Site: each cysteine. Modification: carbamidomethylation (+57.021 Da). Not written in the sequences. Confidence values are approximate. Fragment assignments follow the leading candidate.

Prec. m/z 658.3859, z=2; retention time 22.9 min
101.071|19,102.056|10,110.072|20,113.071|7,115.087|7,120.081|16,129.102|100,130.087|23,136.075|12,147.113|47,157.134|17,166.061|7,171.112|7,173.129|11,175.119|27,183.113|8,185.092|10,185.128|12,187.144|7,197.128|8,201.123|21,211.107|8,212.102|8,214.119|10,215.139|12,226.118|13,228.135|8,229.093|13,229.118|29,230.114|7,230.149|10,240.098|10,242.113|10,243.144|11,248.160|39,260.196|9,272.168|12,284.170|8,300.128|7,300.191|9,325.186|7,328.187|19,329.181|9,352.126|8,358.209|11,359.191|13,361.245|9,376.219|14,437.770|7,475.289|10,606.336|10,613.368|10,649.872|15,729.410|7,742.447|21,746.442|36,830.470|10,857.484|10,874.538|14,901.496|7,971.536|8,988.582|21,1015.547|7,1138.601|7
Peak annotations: 101.071 immonium Q; 129.102 y1-H2O; 130.087 y1-NH3; 147.113 y1; 201.123 a2; 211.107 b2-H2O; 229.118 b2; 230.149 y2-H2O; 248.160 y2; 300.191 a3; 328.187 b3; 329.181 VQT internal; 358.209 y3-H2O; 359.191 y3-NH3; 376.219 y3; 437.770 y8²⁺; 475.289 y4; 649.872 prec-NH3²⁺; 729.410 y7-NH3; 746.442 y7; 874.538 y8; 988.582 y9
Top hit: (fo)-SLVNKGTLVQTK
Conf.: fairly high, 90%
Other contenders: none
Monoisotopic mass: 1314.7507 Da | Precursor mass error: +5.0 ppm | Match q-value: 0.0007 | Source protein: Histone H1.1 (H1-1, P43275) | Position in protein: 88-99 | Taxon: Mus musculus | Order taken from the database: S1-L2, G6-L8

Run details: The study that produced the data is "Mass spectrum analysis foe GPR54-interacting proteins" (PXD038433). In terms of species, the sample is from Mus musculus. Conditions of this sample: strain: RAW264.7; material: macrophage cell line whole-cell lysate; time: 20 minutes; extract: anti-Gpr54 immunoprecipitation, on-bead tryptic digest. The protease used was trypsin. Instrument and fragmentation method: Q Exactive, HCD.